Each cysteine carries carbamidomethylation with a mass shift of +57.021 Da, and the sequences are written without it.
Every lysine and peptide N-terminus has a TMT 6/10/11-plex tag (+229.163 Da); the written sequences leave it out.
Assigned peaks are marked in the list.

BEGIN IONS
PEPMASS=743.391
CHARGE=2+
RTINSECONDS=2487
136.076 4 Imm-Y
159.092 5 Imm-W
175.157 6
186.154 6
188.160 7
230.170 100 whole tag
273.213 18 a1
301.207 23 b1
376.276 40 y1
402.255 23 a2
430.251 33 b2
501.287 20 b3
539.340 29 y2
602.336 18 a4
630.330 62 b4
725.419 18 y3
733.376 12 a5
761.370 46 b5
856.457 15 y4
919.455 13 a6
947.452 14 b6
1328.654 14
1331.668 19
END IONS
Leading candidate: AEAEMWYK
Match probability: 0.99
Mods: only the fixed ones
Formula: C63[13C]8H106N12[15N]2O18S
Theoretical neutral mass: 1484.7739 Da
Intensity explained: 91%
Backbone bonds with an ion: 7 of 7
From protein: Keratin, type II cytoskeletal 8 (krt8, Q6NWF6)
Location: 300-307
Protein's organism: Danio rerio
Precursor neutral mass: 1484.767 Da
Residues whose order the peaks leave open: none

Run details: The sample is from Danio rerio. Digestion enzyme: trypsin. Instrument used: Q Exactive.